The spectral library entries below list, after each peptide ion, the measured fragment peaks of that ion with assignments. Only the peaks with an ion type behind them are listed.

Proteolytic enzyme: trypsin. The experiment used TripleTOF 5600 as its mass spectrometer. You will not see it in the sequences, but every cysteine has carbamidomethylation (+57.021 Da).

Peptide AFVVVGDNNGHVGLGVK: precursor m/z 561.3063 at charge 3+
120.0823 69 Imm-F
147.1138 19 y1
191.1192 27 a2
219.1133 100 b2
303.2085 23 y3
318.1777 61 b3
417.2547 23 b4
473.3049 42 y5
497.7715 11 y10++
583.8046 38 y12++
709.4421 27 y7
732.4131 26 y15++
863.4622 11 y9-NH3
880.5066 19 y9
994.5577 9 y10
1149.5844 8 y12-NH3
1166.5911 22 y12
1265.6611 54 y13
1364.7371 40 y14
Probability: 0.99

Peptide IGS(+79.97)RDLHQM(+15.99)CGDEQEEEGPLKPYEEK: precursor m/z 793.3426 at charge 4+
129.1018 29 y1-H2O
136.0746 32 Imm-Y
240.1328 13 b3-H3PO4
258.1450 23 y2-H2O
276.1573 40 y2
390.1688 28 internal PYE
405.1949 14 y3
511.2575 58 b5-H3PO4
519.2131 28 internal PYEE
568.2624 17 y4
609.2490 20 b5
624.3414 27 b6-H3PO4
647.3032 27 y5-H2O
665.3080 93 y5
761.4072 100 b7-H3PO4
877.8589 14 b15-H3PO4++
889.4722 38 b8-H3PO4
906.4954 18 y7
1003.5562 16 y8
1060.5736 37 y9
Probability: 0.99

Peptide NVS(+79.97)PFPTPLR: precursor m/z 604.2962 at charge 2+
120.0796 20 Imm-F
385.2549 20 y3
583.3580 94 y5
730.4229 17 y6
823.3453 13 b7
827.4681 100 y7
896.5050 33 y8-H3PO4
994.4919 33 y8
Probability: 0.99

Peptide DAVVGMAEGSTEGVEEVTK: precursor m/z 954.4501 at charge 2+
187.0697 1 b2
248.1628 4 y2
286.1402 15 b3
347.2262 3 y3
385.2006 3 b4
476.2683 5 y4
573.2676 5 b6
605.3083 7 y5
644.3171 6 b7
773.3441 7 b8
811.8925 7 y16++
812.3493 2 b9-H2O
890.4317 6 y8
945.4470 5 p-H2O++
945.9194 3 p-NH3++
991.5117 4 y9
1000.4410 3 b11-H2O
1018.4480 2 b11
1135.5458 21 y11
1147.4949 3 b12
1264.5881 16 y12
1335.6351 12 y13
1466.6844 4 y14
1523.6680 16 y15
1622.7725 5 y16
1907.8876 100 p
Probability: 0.99

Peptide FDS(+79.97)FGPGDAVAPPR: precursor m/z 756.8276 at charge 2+
120.0816 77 Imm-F
272.1671 13 y2
332.1192 22 b3-H3PO4
369.2248 100 y3
440.2657 36 y4
479.1927 15 b4-H3PO4
536.2198 16 b5-H3PO4
610.3690 34 y6
707.8462 13 p-H3PO4++
782.4023 12 y8
879.4545 71 y9
936.4873 56 y10
1046.4500 16 b11-H3PO4
1073.4122 7 b10
1083.5486 18 y11
1152.5914 27 y12-H3PO4
Probability: 0.99